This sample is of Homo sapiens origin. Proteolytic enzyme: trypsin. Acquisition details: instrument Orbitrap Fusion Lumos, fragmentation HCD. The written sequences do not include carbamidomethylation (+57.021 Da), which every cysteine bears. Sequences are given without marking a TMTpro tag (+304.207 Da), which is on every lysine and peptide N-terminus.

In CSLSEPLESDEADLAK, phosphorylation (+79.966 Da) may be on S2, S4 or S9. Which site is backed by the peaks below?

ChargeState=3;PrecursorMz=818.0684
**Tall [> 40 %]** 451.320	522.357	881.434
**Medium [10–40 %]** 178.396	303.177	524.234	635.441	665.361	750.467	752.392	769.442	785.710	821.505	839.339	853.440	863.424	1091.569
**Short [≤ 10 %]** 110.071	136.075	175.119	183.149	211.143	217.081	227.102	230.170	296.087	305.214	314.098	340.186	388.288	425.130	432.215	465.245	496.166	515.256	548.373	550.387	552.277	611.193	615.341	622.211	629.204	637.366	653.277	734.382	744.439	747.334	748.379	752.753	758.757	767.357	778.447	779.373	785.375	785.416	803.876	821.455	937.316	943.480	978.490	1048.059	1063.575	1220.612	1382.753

S9 accounts for b4 at 752.392, b5 at 881.434 and b7 at 1091.569, which S4 cannot do. A fit to b4 at 752.392, b5 at 881.434 and b7 at 1091.569 is obtained with S9 and not with S2. The position is S9, as in CSLSEPLES(ph)DEADLAK.

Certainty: 99%
Ions assigned: 451.320 y1; 522.357 y2; 635.441 y3; 750.467 y4; 821.505 y5; 465.245 b1; 552.277 b2; 665.361 b3; 752.392 b4; 881.434 b5; 978.490 b6; 1091.569 b7; 1220.612 b8; 734.382 b4-H2O; 863.424 b5-H2O; 637.366 a3; 853.440 a5; 1063.575 a7; 183.149 int PL-CO; 211.143 int PL; 217.081 int SE; 227.102 int EP; 340.186 int EPL; 622.211 int PLES(ph)D; 305.214 intact tag